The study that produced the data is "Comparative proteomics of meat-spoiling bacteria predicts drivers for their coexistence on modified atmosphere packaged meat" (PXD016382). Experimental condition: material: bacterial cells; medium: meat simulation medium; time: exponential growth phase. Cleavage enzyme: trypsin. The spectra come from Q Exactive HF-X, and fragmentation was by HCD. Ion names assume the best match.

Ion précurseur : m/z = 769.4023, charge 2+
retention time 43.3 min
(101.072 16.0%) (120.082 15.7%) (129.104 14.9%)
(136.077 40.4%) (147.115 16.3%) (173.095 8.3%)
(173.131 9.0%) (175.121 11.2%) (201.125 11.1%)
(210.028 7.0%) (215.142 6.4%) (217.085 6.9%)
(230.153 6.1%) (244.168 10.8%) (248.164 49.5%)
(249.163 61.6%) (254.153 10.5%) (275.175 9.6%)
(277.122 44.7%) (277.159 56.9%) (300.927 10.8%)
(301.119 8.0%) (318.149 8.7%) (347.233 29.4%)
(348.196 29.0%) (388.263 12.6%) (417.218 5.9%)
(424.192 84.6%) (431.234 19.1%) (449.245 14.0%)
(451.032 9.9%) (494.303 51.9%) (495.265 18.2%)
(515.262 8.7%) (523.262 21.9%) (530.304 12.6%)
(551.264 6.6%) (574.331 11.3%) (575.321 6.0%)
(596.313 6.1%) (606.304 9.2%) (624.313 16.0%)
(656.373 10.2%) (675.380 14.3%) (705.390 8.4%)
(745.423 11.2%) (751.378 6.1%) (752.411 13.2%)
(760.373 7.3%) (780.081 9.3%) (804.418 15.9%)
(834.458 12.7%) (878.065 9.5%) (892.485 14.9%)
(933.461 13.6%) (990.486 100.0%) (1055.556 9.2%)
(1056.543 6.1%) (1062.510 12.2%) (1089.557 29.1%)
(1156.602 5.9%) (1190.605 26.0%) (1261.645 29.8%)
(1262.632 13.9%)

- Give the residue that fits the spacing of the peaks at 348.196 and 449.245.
  Gap 101.049: threonine (T), residue mass 101.048.

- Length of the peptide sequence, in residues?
  Residues: 15.

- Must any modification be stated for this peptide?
  No, there is none to report.

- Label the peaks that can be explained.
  [(147.12, "y1+"), (275.18, "y3+"), (388.26, "y4+"), (574.33, "y6+"), (675.38, "y7+"), (804.42, "y8+"), (933.46, "y9+"), (990.49, "y10+"), (1089.56, "y11+"), (1190.61, "y12+"), (1261.65, "y13+"), (277.16, "b2+"), (348.20, "b3+"), (449.25, "b4+"), (129.10, "y1-H2O+"), (201.13, "y2-NH3+"), (431.23, "b4-H2O+"), (530.30, "b5-H2O+"), (249.16, "a2+"), (173.10, "int. AT"), (136.08, "immonium Y")]

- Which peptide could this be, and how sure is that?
  LYATVGEETGELGAK (very high, 99%)

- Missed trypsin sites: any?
  There are none.

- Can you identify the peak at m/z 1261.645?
  At m/z 1261.645 the ion is y13+, which denotes the last 13 residues (ATVGEETGELGAK), charge 1+.